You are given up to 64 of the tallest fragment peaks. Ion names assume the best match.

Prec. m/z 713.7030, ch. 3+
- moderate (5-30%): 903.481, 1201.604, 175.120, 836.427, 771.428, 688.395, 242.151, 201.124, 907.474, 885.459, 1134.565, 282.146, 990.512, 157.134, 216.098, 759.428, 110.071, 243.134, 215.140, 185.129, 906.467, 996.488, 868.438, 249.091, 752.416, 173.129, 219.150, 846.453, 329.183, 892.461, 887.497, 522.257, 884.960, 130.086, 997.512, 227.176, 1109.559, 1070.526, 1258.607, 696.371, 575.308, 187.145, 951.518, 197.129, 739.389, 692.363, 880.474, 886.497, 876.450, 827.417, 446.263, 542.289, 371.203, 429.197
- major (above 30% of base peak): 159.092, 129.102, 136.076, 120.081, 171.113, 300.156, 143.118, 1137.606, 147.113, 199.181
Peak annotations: y1 at 147.113, y4 at 446.263, y5 at 575.308, y6 at 688.395, y7 at 759.428, y8 at 846.453, y9 at 903.481, y10 at 990.512, y12 at 1134.565, y17 2+ at 836.427, y18 2+ at 884.960, b2 at 185.129, b8 at 892.461, y1-H2O at 129.102, y1-NH3 at 130.086, y9-H2O at 885.459, y17-H2O 2+ at 827.417, y18-NH3 2+ at 876.450, a2 at 157.134, int GSA at 216.098, int ELG-H2O at 282.146, int ELG at 300.156, int GSAL at 329.183, int LEEG at 429.197, int PPPTE at 522.257, immonium W at 159.092
Proposed peptide: IAWPPPTELGSSGSALEEGIK - 99%
PTMs: none | Chemical formula: C96H151N23O32 | Monoisotopic mass: 2138.0895 Da | Matched intensity: 45% | Bonds covered: 13 of 20 | Protein: LIM domain and actin-binding protein 1 (LIMA1, Q9UHB6) | Protein's organism: Homo sapiens | Stretches of unproven order: I1-A2, P5-E8, G10-S11, E18-I20

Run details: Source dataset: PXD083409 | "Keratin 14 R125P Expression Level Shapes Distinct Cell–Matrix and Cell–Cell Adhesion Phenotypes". Source species: Homo sapiens. Conditions of this sample: material: integrin adhesion complexes from keratinocytes; time: 72 h culture; extract: DTBP-crosslinked integrin adhesion complex isolation, in-gel trypsin digestion. Digestion: trypsin. Instrument = Q Exactive HF.